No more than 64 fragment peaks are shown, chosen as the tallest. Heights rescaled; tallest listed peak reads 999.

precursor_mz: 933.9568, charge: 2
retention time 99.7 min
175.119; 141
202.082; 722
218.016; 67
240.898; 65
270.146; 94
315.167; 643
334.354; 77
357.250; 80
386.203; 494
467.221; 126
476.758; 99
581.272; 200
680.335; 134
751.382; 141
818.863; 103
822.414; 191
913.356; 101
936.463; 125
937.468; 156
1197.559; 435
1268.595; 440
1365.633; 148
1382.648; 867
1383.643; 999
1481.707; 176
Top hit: SNLAVNANFNAAVNYER
Reliability: 99%
Theoretical neutral mass: 1865.9020 Da
Error: -1.6 ppm
Backbone bonds with an ion: 13 of 16
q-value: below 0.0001
Observed mass: 1865.899 Da
Fragment assignments:
- b14-NH3, 1383.643
- y12, 1382.648
- b2, 202.082
- b3, 315.167
- b4, 386.203
- y11, 1268.595
- y10, 1197.559
- y4, 581.272
- y7, 822.414
- y13, 1481.707
- y12-NH3, 1365.633
- y6, 751.382
- y1, 175.119
- y5, 680.335
- y3, 467.221
- y8, 936.463

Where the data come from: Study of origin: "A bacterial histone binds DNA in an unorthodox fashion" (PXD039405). Digest: trypsin. MS2 fragmentation method: HCD.